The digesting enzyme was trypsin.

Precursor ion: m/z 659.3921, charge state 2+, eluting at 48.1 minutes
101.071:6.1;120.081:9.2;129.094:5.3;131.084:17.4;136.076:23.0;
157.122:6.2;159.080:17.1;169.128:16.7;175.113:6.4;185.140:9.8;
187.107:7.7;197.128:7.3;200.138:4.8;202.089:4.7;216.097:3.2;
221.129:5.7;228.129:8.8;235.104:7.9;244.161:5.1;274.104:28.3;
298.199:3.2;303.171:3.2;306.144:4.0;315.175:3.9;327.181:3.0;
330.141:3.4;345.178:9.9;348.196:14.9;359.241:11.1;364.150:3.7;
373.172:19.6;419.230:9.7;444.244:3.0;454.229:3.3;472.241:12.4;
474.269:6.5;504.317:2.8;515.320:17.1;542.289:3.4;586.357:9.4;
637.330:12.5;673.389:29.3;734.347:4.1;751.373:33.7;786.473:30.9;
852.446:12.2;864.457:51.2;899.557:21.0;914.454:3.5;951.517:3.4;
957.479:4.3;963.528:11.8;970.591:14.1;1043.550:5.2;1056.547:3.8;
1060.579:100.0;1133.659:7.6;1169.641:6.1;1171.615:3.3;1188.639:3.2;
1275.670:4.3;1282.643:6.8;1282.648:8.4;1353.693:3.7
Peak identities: 515.32 is y5 | 586.36 is y6 | 673.39 is y7 | 786.47 is y8 | 899.56 is y9 | 970.59 is y10 | 1133.66 is y11 | 348.20 is b3 | 419.23 is b4 | 306.14 is AYA internal | 136.08 is immonium Y
Rank 1: LAYALLSAPASLK
Estimated confidence: high, 99%
Chemical formula: C62H104N14O17; Precursor error: -0.6 ppm; Matched intensity: 25%; Stretches of unproven order: L1-A2, P9-K13